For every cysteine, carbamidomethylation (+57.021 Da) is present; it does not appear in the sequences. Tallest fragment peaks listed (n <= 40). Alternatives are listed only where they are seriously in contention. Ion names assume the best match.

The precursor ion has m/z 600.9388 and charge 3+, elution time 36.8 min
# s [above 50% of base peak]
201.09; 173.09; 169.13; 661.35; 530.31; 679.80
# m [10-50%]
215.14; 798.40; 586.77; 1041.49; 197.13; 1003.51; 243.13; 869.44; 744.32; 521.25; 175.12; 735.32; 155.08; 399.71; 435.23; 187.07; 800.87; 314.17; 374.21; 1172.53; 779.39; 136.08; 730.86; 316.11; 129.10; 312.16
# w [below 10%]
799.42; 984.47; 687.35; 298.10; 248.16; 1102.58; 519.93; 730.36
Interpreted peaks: 175.12 y1 +R, 374.21 y3 +QA, 530.31 y5 +GV, 661.35 y6 +M, 798.40 y7 +H, 399.71 y7++, 869.44 y8 +A, 435.23 y8++, 984.47 y9 +D, 1041.49 y10 +G, 521.25 y10++, 1172.53 y11 +M, 586.77 y11++, 679.80 y13++ +GE, 744.32 y14++ +E, 800.87 y15++ +L, 201.09 b2 +AE, 314.17 b3 +L, 735.32 y14-H2O++, 173.09 a2, 187.07 EG internal, 215.14 EL-CO internal, 243.13 EL internal, 298.10 EGE-H2O internal, 316.11 EGE internal
Best hit: AELEGEMGDAHMGVQAR
Estimated confidence: 80%
Other contenders: AEIEGEMGDAHMGVQAR, probability 15%
These differ only by I and L, which have the same mass.
Measured neutral mass: 1799.795 Da

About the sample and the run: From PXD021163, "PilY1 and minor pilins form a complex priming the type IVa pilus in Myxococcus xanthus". Sampled organism(s): Myxococcus xanthus DK 1622. Sample details: strain: DK1622 derivative. Digested with trypsin. The mass spectrometer was Q Exactive.